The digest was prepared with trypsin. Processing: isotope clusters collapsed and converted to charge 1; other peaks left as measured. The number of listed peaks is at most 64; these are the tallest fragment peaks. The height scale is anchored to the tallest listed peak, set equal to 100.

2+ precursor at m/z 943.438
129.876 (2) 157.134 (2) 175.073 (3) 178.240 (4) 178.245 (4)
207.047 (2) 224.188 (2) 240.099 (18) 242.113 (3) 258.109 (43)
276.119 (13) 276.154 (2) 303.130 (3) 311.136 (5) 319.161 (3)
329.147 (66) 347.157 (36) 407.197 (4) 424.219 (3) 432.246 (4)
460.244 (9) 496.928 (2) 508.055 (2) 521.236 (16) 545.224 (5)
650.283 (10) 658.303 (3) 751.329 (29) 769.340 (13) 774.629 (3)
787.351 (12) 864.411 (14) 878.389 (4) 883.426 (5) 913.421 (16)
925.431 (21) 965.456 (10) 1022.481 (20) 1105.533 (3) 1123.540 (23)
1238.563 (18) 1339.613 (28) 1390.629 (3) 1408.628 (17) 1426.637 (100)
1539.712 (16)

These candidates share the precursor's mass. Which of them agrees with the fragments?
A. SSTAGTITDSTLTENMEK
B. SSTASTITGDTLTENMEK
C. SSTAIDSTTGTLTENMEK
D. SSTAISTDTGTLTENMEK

Answer: D

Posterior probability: 99%
Peak assignments:
276.154	y2
407.197	y3
521.236	y4
650.283	y5
751.329	y6
965.456	y8
1123.540	y10
1238.563	y11
1339.613	y12
1426.637	y13
1539.712	y14
175.073	b2
276.119	b3
347.157	b4
460.244	b5
864.411	b9
1022.481	b11
1105.533	y10-H2O
1408.628	y13-H2O
258.109	b3-H2O
329.147	b4-H2O
319.161	a4
432.246	a5